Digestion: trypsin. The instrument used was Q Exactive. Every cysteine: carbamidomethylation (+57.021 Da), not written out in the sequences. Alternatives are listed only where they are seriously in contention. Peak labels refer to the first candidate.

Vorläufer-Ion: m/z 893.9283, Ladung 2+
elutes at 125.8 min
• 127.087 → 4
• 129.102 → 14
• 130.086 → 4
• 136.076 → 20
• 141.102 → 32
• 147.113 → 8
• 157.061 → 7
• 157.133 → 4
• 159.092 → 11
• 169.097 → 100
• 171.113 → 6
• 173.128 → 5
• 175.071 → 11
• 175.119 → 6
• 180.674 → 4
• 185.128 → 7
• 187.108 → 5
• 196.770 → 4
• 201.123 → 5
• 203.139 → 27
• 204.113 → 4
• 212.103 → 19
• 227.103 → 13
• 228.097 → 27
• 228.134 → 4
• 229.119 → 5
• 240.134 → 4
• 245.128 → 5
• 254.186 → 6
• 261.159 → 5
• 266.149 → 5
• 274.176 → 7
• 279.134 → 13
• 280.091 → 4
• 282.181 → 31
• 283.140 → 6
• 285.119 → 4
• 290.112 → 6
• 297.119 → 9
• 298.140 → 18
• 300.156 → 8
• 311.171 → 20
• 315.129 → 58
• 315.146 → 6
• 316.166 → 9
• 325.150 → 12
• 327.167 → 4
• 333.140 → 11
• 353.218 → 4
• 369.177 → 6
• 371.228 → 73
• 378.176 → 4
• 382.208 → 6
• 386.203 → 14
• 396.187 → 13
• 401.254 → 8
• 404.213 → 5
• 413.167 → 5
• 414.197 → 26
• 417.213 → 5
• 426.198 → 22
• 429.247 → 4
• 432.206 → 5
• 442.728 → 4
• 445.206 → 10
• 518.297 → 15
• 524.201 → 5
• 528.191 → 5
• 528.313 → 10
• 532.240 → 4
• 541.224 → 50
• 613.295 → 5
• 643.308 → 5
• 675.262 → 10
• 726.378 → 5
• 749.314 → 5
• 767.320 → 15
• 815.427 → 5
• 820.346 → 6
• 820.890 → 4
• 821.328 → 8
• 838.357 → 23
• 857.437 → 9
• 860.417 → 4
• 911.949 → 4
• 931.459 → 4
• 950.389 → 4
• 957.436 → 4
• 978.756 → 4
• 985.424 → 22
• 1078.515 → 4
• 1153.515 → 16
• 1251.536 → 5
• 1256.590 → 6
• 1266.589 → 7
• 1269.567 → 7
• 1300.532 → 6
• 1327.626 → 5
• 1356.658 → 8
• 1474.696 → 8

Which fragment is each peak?
- y2, 203.139
- y3, 274.176
- y4, 371.228
- y5, 518.297
- y8, 815.427
- b2, 175.071
- b4, 333.140
- b5, 432.206
- b7, 643.308
- b13, 1269.567
- y2-H2O, 185.128
- y4-H2O, 353.218
- b2-H2O, 157.061
- b3-H2O, 228.097
- b4-H2O, 315.129
- b5-H2O, 414.197
- b13-H2O, 1251.536
- a5, 404.213
- int. PAL, 282.181
- int. PEA, 298.140
- int. VPN, 311.171
- int. AFP, 316.166
- int. DPEA, 413.167
- int. PNVD, 426.198
- int. FPAL, 429.247
- int. PEAF, 445.206
- int. PNVDD, 541.224
- int. PEAFPA, 613.295

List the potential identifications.
SSASVPNVDDPEAFPALA - confident

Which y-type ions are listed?
y2, y3, y4, y5 and y8.

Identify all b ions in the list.
b2, b4, b5, b7 and b13.

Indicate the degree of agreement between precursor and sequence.
The calculated m/z is 893.9283, so the error is 0.0 ppm.

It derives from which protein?
SERPINE1 mRNA binding protein 1a (serbp1a, A0A8C4HD50), residues 396 to 413.